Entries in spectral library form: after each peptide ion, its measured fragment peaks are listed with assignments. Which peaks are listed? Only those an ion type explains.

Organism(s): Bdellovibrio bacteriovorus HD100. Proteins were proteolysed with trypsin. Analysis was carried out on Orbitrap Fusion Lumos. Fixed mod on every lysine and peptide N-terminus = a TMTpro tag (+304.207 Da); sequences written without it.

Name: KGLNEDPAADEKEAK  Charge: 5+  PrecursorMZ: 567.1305
217.082	14	ED-CO internal
227.066	14	ED-H2O internal
240.134	15	PAA internal
245.076	30	ED internal
305.214	78	tag ion
355.160	34	DPAA internal
369.263	63	b1++
397.772	119	b2++
451.320	148	y1
454.315	192	b3++
511.336	195	b4++
522.357	136	y2
542.355	129	y4++
575.857	139	b5++
606.875	79	y5++
624.861	38	b6-NH3++
633.371	999	b6++
651.399	78	y3
664.388	135	y6++
699.907	199	y7++
717.415	99	b8++
735.426	53	y8++
783.953	81	y9++
806.425	14	DEKE internal
810.446	33	b10++
1019.546	12	y13++
Estimated confidence: 99%

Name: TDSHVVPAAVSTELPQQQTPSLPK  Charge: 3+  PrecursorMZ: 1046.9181
226.118	109	PQ internal
240.134	74	PAA internal
257.124	21	QQ internal
305.214	23	tag ion
339.202	92	LPQ internal
354.176	132	PQQ internal
373.193	96	b4++
422.727	125	b5++
451.320	63	y1
472.261	176	b6++
482.234	80	PQQQ internal
521.289	88	b2
548.372	999	y2
556.307	91	b8++
583.282	82	PQQQT internal
591.826	154	b9++
608.324	34	b3
641.359	165	b10++
661.457	82	y3
675.872	38	b11-H2O++
676.372	38	b11-H2O++ isotope
684.876	34	b11++
717.385	85	a4
726.393	68	b12-H2O++
745.381	170	b4
790.915	153	b13-H2O++
799.917	157	b13++
816.454	49	a5
844.447	402	b5
845.540	601	y5
856.461	86	b14++
915.523	35	a6
943.516	763	b6
946.588	142	y6
960.011	27	b16-H2O++
1074.645	58	y7
1111.607	42	b8
1182.645	40	b9
1202.698	30	y8
1281.711	58	b10
1410.788	28	y10-NH3
1427.822	124	y10
1598.837	98	b13
1683.927	36	a14
1711.913	137	b14
Estimated confidence: 99%

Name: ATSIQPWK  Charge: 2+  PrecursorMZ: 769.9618
305.215	232	tag ion
348.256	107	a1
376.251	292	b1
451.319	526	y1
477.297	126	b2
546.319	90	b3-H2O
564.332	312	b3
637.401	128	y2
649.418	145	a4
659.404	107	b4-H2O
677.414	380	b4
734.450	999	y3
777.478	122	a5
805.472	788	b5
845.486	192	y4-NH3
862.512	107	y4
1163.663	95	y7
Estimated confidence: 99%

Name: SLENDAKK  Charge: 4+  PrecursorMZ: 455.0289
305.216	311	tag ion
392.246	548	b1
442.313	394	y2++
451.319	999	y1
477.833	224	y3++
505.330	305	b2
592.370	150	y5++
634.375	195	b3
748.410	432	b4
Estimated confidence: 99%